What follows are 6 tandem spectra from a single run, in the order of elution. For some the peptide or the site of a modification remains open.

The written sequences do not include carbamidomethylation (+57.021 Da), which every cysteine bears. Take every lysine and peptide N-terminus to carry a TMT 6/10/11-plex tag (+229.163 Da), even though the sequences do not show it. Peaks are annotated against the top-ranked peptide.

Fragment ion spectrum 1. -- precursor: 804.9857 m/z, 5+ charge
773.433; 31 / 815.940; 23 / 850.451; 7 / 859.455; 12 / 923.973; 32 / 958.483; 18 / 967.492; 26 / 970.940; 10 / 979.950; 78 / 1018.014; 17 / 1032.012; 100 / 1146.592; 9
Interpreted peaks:
773.433	b5
815.940	b13(2+)
850.451	b14-18(2+)
859.455	b14(2+)
923.973	b15(2+)
958.483	b16-18(2+)
967.492	b16(2+)
970.940	y15-18(2+)
979.950	y15(2+)
1032.012	b17(2+)
1146.592	y9
Likeliest peptide: LATEEPPPRSPPESESEPY(ph)TFSHPNNGDVSSK
Confidence in the match: uncertain, 55%

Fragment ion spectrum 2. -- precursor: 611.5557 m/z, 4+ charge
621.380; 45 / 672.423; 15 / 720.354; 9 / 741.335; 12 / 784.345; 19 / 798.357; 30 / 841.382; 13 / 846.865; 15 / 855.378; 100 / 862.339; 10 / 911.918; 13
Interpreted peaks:
621.380	y4
672.423	b4
741.335	b10(2+)
798.357	b11(2+)
846.865	b12-17(2+)
855.378	b12(2+)
911.918	b13(2+)
Likeliest peptide: SLLEGQEDHY(ph)NNLSASK
Confidence in the match: probable, 90%
Error: +4.2 ppm
Source protein: Keratin, type I cytoskeletal 19 (KRT19, P08727)
Protein positions: 382-398

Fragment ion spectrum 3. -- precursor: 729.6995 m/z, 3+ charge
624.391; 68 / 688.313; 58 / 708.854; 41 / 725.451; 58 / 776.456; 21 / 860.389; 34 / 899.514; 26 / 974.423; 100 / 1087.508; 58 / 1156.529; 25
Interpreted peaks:
624.391	y3
725.451	y4
860.389	b5
899.514	y6
974.423	b6
1087.508	b7
1156.529	b8-18
Likeliest peptide: QTSAY(ph)NISNSSTFTK
Confidence in the match: probable, 90%
Error: +4.8 ppm
Source protein: Plexin-A1 (PLXNA1, Q9UIW2)
Protein positions: 1604-1618

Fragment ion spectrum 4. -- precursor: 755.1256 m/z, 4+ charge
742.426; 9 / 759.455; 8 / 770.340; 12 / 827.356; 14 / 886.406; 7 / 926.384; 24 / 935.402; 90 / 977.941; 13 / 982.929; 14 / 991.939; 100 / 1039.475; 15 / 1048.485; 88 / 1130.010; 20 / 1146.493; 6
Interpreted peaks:
742.426	y5-17
759.455	y5
770.340	b10(2+)
827.356	b11(2+)
926.384	b13-18(2+)
935.402	b13(2+)
982.929	b14-18(2+)
991.939	b14(2+)
1039.475	b15-18(2+)
1048.485	b15(2+)
1130.010	b16(2+)
1146.493	b7
Likeliest peptide: NTDY(ph)TELHQQNTDLIYQTGPK
Confidence in the match: probable, 90%
Error: +4.9 ppm
Source protein: Golgin subfamily A member 5 (GOLGA5, Q8TBA6)
Protein positions: 39-59

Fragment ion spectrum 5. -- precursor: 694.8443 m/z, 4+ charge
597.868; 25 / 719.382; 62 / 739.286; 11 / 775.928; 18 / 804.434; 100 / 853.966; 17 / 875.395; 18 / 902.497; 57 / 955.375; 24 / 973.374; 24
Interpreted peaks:
597.868	y6(2+)
719.382	y7(2+)
739.286	b5-18
775.928	y8(2+)
804.434	y9(2+)
853.966	y10(2+)
875.395	b7-98
902.497	y11(2+)
973.374	b7
Likeliest peptide: S(ph)DSASSEPVGIY(ph)QGFEKK
Confidence in the match: uncertain, 45%
Other candidates: SDS(ph)ASSEPVGIY(ph)QGFEKK, outside chance, 35%; SDSAS(ph)SEPVGIY(ph)QGFEKK, outside chance, 10%
The peaks do not settle the modification site.
Source protein: Protein kinase C delta type (PRKCD, Q05655)
Protein positions: 302-319

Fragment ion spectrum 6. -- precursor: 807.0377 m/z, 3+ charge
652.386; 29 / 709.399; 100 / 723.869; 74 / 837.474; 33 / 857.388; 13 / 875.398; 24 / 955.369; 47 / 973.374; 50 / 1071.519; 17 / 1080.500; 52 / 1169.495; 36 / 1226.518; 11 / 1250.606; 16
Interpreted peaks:
652.386	y3
723.869	y10(2+)
837.474	y5
875.398	b7-98
955.369	b7-18
973.374	b7
1071.519	b9-98
1080.500	y6
1169.495	b9
1226.518	b10
1250.606	y8
Likeliest peptide: SDSAS(ph)SEPVGIY(ph)QGFEK
Confidence in the match: uncertain, 45%
Other candidates: SDS(ph)ASSEPVGIY(ph)QGFEK, outside chance, 20%; S(ph)DSASSEPVGIY(ph)QGFEK, outside chance, 20%
The peaks do not settle the modification site.
Source protein: Protein kinase C delta type (PRKCD, Q05655)
Protein positions: 302-318

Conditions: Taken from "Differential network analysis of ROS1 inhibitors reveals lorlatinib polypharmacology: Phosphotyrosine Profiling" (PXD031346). The sample is from Homo sapiens. The study compares four ROS1 tyrosine kinase inhibitors in a ROS1-fusion-positive lung cancer cell line to explain why lorlatinib is more potent in cells. Cells were treated for 3 h with 100 nM of each inhibitor or DMSO, and phosphotyrosine peptides from all conditions were multiplexed with TMT 11-plex labels for quantitative phosphoproteomics and differential network analysis. Recorded for this sample: strain: CUTO28; material: cells; health: ROS1-fusion-positive lung cancer; extract: phosphotyrosine peptides (immunoaffinity and IMAC enrichment); multiplexed conditions: four ROS1 inhibitors (including lorlatinib) and vehicle (DMSO), plus DMSO calibrator channel. enzyme=trypsin. Mass spectrometer used: Q Exactive.